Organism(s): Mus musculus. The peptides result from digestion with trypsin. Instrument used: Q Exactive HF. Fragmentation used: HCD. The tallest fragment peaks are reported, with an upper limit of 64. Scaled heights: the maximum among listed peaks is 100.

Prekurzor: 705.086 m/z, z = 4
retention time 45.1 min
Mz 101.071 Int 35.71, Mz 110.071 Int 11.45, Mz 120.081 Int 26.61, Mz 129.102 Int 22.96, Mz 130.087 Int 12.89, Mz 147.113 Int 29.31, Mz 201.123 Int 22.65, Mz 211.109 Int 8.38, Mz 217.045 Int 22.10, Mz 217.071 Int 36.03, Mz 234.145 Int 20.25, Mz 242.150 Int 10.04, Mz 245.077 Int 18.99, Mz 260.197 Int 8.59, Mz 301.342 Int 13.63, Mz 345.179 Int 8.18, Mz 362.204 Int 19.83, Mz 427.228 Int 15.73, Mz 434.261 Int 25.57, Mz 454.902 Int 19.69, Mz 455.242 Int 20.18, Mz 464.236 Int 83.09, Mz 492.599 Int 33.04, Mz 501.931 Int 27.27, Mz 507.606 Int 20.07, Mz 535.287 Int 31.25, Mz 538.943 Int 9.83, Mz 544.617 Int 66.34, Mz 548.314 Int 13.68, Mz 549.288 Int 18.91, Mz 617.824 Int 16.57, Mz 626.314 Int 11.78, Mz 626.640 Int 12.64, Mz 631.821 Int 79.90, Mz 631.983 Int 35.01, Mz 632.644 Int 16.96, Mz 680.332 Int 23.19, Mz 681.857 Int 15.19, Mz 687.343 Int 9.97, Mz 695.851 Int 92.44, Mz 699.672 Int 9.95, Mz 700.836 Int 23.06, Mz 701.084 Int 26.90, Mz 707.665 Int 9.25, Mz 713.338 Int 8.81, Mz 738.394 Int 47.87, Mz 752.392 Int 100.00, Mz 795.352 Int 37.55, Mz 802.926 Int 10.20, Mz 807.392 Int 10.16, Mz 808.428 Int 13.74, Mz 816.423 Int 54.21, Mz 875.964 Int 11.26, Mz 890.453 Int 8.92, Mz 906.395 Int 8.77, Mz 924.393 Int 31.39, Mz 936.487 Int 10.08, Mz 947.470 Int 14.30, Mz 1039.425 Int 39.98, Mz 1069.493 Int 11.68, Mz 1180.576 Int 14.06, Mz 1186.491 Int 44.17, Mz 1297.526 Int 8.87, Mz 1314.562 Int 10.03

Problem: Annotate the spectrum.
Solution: 147.113: y1, 260.197: y2, 434.261: y4, 549.288: y5, 680.332: y6, 795.352: y7, 924.393: y8, 1039.425: y9, 1186.491: y10, 1314.562: y11, 631.821: b12 2+, 695.851: b13 2+, 464.236: b13 3+, 752.392: b14 2+, 501.931: b14 3+, 816.423: b15 2+, 544.617: b15 3+, 947.470: b17 2+, 631.983: b17 3+, 713.338: b19 3+, 129.102: y1-H2O, 130.087: y1-NH3, 906.395: y8-H2O, 1297.526: y11-NH3, 687.343: b13-NH3 2+, 700.836: parent-NH3 4+, 201.123: int(SL), 242.150: int(QI), 245.077: int(DE), 101.071: imm Q, 110.071: imm H, 120.081: imm F, 701.084: parent-NH3 4+ M+1

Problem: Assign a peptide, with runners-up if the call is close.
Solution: SPSGRASTRPQHQIQFDEDMDSSLK
P(correct): 99%